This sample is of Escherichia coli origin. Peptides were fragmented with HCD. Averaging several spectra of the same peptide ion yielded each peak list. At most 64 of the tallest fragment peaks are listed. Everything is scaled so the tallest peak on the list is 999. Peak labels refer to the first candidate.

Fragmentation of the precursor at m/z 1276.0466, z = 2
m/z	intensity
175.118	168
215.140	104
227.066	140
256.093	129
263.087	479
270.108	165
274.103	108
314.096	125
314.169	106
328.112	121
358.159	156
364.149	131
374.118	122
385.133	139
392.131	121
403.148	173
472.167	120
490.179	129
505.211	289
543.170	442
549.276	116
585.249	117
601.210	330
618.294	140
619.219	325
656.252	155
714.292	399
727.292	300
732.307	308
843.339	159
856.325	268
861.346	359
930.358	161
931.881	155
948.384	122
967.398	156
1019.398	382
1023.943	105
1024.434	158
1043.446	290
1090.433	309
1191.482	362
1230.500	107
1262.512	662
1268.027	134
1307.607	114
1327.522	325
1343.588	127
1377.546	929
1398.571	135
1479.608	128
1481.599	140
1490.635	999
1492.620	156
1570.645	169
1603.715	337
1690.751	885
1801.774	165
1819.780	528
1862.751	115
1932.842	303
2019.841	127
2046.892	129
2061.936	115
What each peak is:
256.093	b3-H2O
263.087	y2
274.103	b3
358.159	int. LED
374.118	y3-H2O
385.133	b4-H2O
392.131	y3
403.148	b4
472.167	b5-H2O
490.179	b5
505.211	y4
601.210	b6-H2O
618.294	y5
619.219	b6
714.292	b7-H2O
732.307	b7
843.339	b8-H2O
856.325	y7
861.346	b8
930.358	b9-H2O
948.384	b9
1019.398	y8
1043.446	b10-H2O
1090.433	y9
1191.482	y10
1262.512	y11
1377.546	y12
1490.635	y13
1603.715	y14
1690.751	y15
1801.774	y16-H2O
1819.780	y16
1862.751	b17
1932.842	y17
2046.892	b19
2061.936	y18
Matches: {"ASDESELESLLDATAYEALLEDE, carrying a potassium ion in place of a proton (+37.956 Da) at an undetermined site": "99%"}
Protein: Glycine cleavage system H protein (gcvH, P0A6T9) | Protein's organism: Escherichia coli